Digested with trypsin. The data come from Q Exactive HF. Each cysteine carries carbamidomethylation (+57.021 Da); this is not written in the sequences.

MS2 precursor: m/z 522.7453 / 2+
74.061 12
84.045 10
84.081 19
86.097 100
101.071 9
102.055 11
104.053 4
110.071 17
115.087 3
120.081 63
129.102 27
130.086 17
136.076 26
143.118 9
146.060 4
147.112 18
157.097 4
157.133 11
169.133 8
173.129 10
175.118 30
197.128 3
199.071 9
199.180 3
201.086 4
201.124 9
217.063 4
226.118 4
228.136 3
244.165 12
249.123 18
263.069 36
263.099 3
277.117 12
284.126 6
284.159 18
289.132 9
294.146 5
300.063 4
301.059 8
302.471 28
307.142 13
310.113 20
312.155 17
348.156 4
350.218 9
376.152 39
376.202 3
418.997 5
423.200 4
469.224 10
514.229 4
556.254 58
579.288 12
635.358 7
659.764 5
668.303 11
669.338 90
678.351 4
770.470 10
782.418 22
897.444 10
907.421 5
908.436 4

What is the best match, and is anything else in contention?
M[Oxidation]DILSYMR (firm, 99%)

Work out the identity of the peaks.
ion	m/z
immonium L/I	86.097
immonium M	104.053
immonium Y	136.076
int. LS-CO	173.129
y(1)	175.118
b(2)-CH4SO	199.071
int. LS	201.124
b(2)	263.069
y(2)-NH3	289.132
b(3)-CH4SO	312.155
a(3)	348.156
b(3)	376.152
y(3)	469.224
prec-NH3++	514.229
y(4)	556.254
y(5)	669.338
y(6)	782.418
y(7)	897.444

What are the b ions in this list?
b2 and b3.

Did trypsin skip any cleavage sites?
The peptide contains none.

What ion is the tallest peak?
Ion: immonium L/I. m/z: 86.097. Corresponds to the immonium ion of leucine or isoleucine.

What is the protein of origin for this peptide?
Glutathione peroxidase 3 (GPX3, P22352), residues 209 to 216.